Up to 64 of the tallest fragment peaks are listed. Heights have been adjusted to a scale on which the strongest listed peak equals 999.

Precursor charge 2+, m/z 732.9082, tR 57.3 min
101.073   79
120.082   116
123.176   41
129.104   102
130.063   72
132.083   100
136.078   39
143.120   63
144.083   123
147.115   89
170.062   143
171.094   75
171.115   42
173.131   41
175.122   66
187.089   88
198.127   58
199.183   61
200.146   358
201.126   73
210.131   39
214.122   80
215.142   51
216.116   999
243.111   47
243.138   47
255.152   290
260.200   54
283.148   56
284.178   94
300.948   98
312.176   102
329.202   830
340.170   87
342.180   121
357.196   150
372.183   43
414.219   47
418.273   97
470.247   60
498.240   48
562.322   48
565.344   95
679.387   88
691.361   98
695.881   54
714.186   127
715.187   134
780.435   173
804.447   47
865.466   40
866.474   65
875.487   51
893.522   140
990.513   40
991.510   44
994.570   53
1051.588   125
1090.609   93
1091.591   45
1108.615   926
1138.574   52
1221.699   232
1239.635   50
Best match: [Carbamidomethyl]-WLGGTLTNFGTIK (0.35) / other (0.65)
Explained peaks:
120.08  imm(F)
129.10  y1-H2O
143.12  LG-CO internal
147.12  y1
171.12  LG internal
215.14  TL internal
216.12  a1
260.20  y2
329.20  a2
357.20  b2
414.22  b3
418.27  y4
565.34  y5
679.39  y6
780.44  y7
893.52  y8
994.57  y9
1051.59  y10
1090.61  y11-H2O
1091.59  y11-NH3
1108.62  y11
1221.70  y12

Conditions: Digestion enzyme: trypsin. MS2 spectra: HCD, acquired on Q Exactive HF-X.